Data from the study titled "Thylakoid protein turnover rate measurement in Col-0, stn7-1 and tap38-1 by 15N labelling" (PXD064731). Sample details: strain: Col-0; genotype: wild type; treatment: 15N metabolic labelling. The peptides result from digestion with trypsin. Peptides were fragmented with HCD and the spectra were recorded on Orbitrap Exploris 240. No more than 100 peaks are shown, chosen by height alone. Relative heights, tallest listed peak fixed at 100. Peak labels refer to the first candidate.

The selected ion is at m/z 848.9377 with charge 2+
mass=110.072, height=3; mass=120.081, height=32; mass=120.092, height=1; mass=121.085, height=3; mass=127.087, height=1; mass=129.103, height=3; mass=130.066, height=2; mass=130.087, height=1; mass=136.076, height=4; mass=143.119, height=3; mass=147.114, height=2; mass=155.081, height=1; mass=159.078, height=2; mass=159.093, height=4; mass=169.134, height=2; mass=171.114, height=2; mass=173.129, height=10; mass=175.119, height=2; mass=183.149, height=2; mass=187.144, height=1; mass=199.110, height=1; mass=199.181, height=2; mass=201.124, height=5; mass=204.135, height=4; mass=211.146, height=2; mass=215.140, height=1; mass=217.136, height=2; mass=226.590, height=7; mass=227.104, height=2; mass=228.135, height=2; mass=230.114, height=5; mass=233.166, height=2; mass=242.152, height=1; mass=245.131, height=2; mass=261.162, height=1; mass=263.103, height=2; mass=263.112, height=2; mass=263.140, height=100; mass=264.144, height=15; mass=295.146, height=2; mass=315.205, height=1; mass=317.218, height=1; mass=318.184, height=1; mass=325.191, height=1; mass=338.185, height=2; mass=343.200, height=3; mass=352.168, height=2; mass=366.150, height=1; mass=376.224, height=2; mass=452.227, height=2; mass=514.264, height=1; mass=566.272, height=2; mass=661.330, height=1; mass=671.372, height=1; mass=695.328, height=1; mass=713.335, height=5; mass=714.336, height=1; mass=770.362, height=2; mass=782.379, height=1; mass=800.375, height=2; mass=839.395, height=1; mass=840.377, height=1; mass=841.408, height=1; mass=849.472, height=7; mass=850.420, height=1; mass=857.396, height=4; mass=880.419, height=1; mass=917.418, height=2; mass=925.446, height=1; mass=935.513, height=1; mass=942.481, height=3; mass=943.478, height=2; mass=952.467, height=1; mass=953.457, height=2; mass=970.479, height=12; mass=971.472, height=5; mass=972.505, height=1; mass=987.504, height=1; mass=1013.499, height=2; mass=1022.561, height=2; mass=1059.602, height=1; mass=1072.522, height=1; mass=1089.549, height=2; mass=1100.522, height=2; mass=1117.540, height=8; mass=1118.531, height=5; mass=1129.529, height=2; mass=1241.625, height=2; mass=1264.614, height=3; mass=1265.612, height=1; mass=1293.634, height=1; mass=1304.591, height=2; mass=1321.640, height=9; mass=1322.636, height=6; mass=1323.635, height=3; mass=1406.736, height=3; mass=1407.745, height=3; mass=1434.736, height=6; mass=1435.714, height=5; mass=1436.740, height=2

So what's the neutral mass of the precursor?
Result 1695.861 Da; calc: (m/z − 1.00728) × 2.

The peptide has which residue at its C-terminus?
Phenylalanine, F.

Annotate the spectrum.
- y(2)+, 263.140
- y(3)+, 376.224
- b(2)+, 201.124
- b(3)+, 338.185
- b(4)+, 452.227
- b(5)+, 566.272
- b(6)+, 713.335
- b(7)+, 800.375
- b(8)+, 857.396
- b(9)+, 970.479
- b(10)+, 1117.540
- b(11)+, 1264.614
- b(12)+, 1321.640
- b(12)++, 661.330
- b(13)+, 1434.736
- y(2)-H2O+, 245.131
- b(6)-H2O+, 695.328
- b(8)-NH3+, 840.377
- b(9)-H2O+, 952.467
- b(9)-NH3+, 953.457
- b(10)-NH3+, 1100.522
- a(2)+, 173.129
- a(9)+, 942.481
- a(10)+, 1089.549
- a(13)+, 1406.736
- internal GL-CO, 143.119
- internal GL, 171.114
- internal LP-CO, 183.149
- internal LP, 211.146
- internal LF-CO, 233.166
- internal LF, 261.162
- internal FF, 295.146
- internal GLF, 318.184
- internal FFG, 352.168
- immonium H, 110.072
- immonium F, 120.081
- immonium F 13C, 121.085
- y(2)+ 13C, 264.144
- b(6)+ 13C, 714.336
- a(9)+ 13C, 943.478
- b(11)+ 13C, 1265.612
- b(12)+ 13C, 1322.636
- b(12)+ 13C2, 1323.635
- a(13)+ 13C, 1407.745

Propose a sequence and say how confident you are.
TVHNNFSGLFFGLPF
Posterior probability: 0.99
Could also be: none in contention

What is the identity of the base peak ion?
The identity of the m/z 263.140 peak is y(2)+: the last 2 residues (PF), charge 1+.

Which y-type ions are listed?
y2 and y3.

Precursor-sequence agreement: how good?
The m/z should be 848.9277 in theory, so the error is +11.7 ppm.